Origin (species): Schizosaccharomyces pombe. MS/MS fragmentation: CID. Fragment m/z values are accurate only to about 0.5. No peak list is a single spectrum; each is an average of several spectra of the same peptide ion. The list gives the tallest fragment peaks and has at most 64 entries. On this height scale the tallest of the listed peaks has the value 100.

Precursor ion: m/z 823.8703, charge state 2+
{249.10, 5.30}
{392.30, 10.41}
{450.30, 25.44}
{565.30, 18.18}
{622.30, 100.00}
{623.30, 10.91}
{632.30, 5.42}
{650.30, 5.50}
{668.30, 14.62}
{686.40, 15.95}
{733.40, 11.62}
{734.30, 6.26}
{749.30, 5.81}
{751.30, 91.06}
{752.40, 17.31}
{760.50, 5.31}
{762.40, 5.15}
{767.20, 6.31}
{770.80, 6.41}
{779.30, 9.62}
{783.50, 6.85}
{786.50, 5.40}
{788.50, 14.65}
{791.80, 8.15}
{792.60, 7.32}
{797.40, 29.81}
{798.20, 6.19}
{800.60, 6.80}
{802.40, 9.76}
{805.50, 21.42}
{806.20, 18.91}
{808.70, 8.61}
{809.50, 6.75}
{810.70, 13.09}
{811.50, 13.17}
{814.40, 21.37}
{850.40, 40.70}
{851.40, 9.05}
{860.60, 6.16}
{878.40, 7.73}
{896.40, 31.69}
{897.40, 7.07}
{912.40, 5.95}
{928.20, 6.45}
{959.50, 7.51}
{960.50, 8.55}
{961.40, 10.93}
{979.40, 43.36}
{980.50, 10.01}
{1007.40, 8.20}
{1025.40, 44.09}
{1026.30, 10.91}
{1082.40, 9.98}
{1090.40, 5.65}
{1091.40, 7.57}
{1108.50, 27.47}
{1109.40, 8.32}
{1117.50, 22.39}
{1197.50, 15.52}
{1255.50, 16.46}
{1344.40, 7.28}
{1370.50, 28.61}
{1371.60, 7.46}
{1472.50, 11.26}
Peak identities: 450.30 -> y3 +FQR; 565.30 -> y4 +D; 622.30 -> y5 +G; 751.30 -> y6 +E; 850.40 -> y7 +V; 979.40 -> y8 +E; 1108.50 -> y9 +E; 1255.50 -> y10 +F; 1370.50 -> y11 +D; 392.30 -> b3 +YLD; 668.30 -> b5 +FE; 797.40 -> b6 +E; 896.40 -> b7 +V; 1025.40 -> b8 +E; 1082.40 -> b9 +G; 1197.50 -> b10 +D; 1472.50 -> b12 +FQ; 961.40 -> y8-H2O; 1090.40 -> y9-H2O; 1091.40 -> y9-NH3; 650.30 -> b5-H2O; 779.30 -> b6-H2O; 878.40 -> b7-H2O; 1007.40 -> b8-H2O; 249.10 -> a2; 733.40 -> y6-H2O or y12-H2O++; 623.30 -> y5 M+1; 752.40 -> y6 M+1; 851.40 -> y7 M+1; 897.40 -> b7 M+1; 980.50 -> y8 M+1; 1026.30 -> b8 M+1; 1109.40 -> y9 M+1; 1371.60 -> y11 M+1
Putative peptide: YLDFEEVEGDFQR (almost certain, 99%)
Modifications: none | Molecular formula: C74H103N17O26 | Theoretical neutral mass: 1645.7260 Da | Explained intensity: 71% | Backbone bonds with an ion: 10 of 12 | Taxon: Schizosaccharomyces pombe